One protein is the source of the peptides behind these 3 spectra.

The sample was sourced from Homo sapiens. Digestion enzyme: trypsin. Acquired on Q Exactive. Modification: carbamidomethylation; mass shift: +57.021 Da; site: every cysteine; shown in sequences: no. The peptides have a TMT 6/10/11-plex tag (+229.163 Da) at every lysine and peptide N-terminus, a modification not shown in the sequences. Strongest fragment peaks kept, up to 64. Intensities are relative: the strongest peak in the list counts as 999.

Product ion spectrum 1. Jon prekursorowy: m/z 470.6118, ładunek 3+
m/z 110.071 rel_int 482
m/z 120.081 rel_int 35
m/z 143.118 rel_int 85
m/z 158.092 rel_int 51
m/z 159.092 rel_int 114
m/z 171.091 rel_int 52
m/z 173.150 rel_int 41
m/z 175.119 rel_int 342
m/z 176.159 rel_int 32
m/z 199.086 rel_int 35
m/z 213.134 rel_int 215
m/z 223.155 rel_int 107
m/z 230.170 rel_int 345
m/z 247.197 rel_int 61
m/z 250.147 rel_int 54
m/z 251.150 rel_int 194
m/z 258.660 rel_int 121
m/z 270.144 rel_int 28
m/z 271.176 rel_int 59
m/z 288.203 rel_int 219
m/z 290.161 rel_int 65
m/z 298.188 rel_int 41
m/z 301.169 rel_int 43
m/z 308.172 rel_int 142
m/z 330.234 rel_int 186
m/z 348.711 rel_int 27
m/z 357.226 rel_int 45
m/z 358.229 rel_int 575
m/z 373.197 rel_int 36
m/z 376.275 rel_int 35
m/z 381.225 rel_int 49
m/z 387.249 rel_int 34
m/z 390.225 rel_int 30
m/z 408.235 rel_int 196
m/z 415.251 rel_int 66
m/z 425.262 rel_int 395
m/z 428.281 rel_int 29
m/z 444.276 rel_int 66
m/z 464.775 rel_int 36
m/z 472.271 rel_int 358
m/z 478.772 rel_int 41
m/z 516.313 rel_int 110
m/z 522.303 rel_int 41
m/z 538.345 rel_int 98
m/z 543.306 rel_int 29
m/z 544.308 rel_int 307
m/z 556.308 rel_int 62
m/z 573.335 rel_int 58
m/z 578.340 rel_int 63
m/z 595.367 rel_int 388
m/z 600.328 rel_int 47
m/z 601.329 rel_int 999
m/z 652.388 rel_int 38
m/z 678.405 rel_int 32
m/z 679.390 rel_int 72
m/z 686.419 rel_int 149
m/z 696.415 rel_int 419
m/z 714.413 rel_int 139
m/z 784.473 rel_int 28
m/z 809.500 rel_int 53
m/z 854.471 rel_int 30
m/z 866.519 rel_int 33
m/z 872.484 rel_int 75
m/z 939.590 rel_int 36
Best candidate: QWGLTGIHLR
Assignment confidence: firm
Peaks accounted for:
- 110.071: H immonium
- 158.092: y1-NH3
- 159.092: W immonium
- 175.119: y1
- 213.134: y3(2+)
- 223.155: internal-IH-CO
- 230.170: intact tag
- 251.150: internal-IH
- 271.176: y2-NH3
- 288.203: y2
- 298.188: y5(2+)
- 308.172: internal-GIH
- 330.234: a1
- 348.711: y6(2+)
- 358.229: b1
- 408.235: y3-NH3
- 425.262: y3
- 516.313: a2
- 538.345: y4
- 544.308: b2
- 573.335: a3
- 578.340: y5-NH3
- 595.367: y5
- 601.329: b3
- 678.405: y6-H2O
- 679.390: y6-NH3
- 686.419: a4
- 696.415: y6
- 714.413: b4
- 809.500: y7
- 854.471: b6-H2O
- 866.519: y8
- 872.484: b6

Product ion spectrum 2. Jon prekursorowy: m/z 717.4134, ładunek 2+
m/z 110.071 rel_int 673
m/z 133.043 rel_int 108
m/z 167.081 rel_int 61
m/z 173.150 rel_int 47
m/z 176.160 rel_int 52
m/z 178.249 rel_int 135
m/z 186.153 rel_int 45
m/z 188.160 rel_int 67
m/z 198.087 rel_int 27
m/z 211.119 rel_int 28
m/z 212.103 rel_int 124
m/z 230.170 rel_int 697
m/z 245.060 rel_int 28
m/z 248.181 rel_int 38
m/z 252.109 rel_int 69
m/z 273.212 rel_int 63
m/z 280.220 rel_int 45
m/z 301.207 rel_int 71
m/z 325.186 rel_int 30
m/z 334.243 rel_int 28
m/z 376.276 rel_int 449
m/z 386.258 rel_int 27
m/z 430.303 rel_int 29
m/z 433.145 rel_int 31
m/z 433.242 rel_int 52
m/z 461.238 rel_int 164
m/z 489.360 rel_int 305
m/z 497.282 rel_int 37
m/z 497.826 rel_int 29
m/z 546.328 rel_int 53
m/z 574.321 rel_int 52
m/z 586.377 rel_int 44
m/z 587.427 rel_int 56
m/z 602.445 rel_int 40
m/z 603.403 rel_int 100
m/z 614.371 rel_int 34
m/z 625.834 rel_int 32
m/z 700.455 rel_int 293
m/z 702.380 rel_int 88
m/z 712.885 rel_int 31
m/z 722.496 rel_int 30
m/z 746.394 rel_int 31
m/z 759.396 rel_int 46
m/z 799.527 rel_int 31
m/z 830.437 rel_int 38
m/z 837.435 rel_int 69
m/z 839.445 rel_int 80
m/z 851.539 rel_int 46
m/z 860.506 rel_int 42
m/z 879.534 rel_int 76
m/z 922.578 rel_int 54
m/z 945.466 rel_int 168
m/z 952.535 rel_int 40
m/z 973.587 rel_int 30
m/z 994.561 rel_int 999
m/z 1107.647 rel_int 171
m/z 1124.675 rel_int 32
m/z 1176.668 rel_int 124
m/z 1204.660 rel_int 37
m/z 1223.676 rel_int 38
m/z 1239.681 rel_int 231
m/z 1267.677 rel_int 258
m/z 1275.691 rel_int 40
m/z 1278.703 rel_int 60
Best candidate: ACLQQDLK
Assignment confidence: firm
Peaks accounted for:
- 133.043: C(cam) immonium
- 230.170: intact tag
- 273.212: a1
- 301.207: b1
- 376.276: y1
- 433.242: a2
- 461.238: b2
- 489.360: y2
- 546.328: a3
- 574.321: b3
- 586.377: y3-H2O
- 702.380: b4
- 830.437: b5
- 860.506: y5
- 945.466: b6
- 973.587: y6

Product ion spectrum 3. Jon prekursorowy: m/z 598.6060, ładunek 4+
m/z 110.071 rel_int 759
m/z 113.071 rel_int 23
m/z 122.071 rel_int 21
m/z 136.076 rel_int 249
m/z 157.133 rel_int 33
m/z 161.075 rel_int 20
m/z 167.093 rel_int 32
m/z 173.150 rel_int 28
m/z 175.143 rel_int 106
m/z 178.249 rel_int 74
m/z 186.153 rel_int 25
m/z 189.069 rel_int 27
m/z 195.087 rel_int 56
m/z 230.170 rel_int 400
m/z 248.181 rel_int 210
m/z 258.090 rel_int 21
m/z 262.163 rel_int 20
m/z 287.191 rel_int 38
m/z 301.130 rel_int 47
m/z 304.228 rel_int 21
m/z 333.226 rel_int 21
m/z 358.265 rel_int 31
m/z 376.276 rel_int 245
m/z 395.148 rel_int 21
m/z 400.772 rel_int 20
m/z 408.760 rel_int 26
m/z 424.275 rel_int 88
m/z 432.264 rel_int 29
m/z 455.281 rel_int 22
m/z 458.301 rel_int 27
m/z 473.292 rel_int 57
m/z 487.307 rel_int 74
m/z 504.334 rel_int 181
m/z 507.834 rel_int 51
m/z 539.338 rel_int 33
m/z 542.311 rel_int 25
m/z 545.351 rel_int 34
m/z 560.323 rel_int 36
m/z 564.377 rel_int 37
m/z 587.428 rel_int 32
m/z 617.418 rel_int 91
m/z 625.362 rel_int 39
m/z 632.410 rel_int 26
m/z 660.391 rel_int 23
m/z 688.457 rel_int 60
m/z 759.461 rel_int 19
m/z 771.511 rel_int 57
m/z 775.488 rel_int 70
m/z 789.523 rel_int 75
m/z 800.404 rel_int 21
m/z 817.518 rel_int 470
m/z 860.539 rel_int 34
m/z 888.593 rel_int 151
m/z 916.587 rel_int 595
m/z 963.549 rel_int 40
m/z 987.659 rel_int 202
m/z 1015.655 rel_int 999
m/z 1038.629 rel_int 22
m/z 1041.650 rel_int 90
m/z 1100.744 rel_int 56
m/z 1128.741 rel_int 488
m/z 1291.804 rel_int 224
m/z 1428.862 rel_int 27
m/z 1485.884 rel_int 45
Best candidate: KTEVVIYHGMSALQK
Assignment confidence: firm
Peaks accounted for:
- 110.071: H immonium
- 136.076: Y immonium
- 161.075: internal-GM-CO
- 167.093: internal-HG-CO
- 189.069: internal-GM
- 195.087: internal-HG
- 230.170: intact tag
- 301.130: internal-YH
- 358.265: y1-H2O
- 376.276: y1
- 487.307: y2-NH3
- 504.334: y2
- 587.428: b1
- 617.418: y3
- 688.457: y4
- 775.488: y5
- 789.523: a3
- 817.518: b3
- 888.593: a4
- 916.587: b4
- 963.549: y7
- 987.659: a5
- 1015.655: b5
- 1100.744: a6
- 1128.741: b6
- 1291.804: b7
- 1428.862: b8
- 1485.884: b9

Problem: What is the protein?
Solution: Chromodomain-helicase-DNA-binding protein 1-like (CHD1L, Q86WJ1).

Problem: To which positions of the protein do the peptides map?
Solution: QWGLTGIHLR (38-47), ACLQQDLK (134-141), KTEVVIYHGMSALQK (273-287).

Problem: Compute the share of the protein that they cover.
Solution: Covered residues: 33/897 (4%).